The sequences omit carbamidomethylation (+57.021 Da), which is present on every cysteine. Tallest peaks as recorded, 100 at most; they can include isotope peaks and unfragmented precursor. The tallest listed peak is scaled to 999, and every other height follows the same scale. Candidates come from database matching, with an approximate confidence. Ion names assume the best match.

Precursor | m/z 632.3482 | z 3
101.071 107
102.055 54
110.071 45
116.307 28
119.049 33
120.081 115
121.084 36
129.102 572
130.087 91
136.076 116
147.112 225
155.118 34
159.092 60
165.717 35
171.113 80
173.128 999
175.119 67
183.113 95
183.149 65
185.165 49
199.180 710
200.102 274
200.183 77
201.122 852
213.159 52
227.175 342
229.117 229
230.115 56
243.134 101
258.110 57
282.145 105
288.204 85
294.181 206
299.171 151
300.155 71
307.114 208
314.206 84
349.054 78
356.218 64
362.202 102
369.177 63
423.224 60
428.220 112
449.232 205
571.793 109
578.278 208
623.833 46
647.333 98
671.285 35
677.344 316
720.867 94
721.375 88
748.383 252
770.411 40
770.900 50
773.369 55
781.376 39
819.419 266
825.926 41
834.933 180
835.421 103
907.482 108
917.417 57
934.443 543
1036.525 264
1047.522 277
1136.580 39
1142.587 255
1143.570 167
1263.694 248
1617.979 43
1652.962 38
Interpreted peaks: 147.112 is y1 +K, 294.181 is y2 +F, 423.224 is y3 +E, 1142.587 is y9, 571.793 is y9^2, 770.411 is y13^2, 834.933 is y14^2 +E, 227.175 is b2 +LL, 356.218 is b3 +E, 129.102 is y1-H2O, 130.087 is y1-NH3, 825.926 is y14-H2O^2, 199.180 is a2, 282.145 is internal-EVA-H2O, 299.171 is internal-VAQ, 300.155 is internal-EVA, 101.071 is immonium Q, 102.055 is immonium E, 110.071 is immonium H, 120.081 is immonium F, 200.183 is a2+i
Candidate: LLEVAQVPKEHVEEFK
Posterior probability: 0.90
Mods: none; Precursor error: +1.5 ppm; Intensity explained: 32%; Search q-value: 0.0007; Residues the ladder does not order: V4-V7, P8-E13

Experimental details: Sample: Saccharomycopsis capsularis. Recorded for this sample: strain: NRRL Y-17639; genotype: wild type; material: cells; medium: YPD agar; time: vegetative growth, 3 days. Proteins were proteolysed with trypsin. The measurements were made on Q Exactive. Where isotope peaks gave a fragment's charge, it was converted to its singly charged m/z.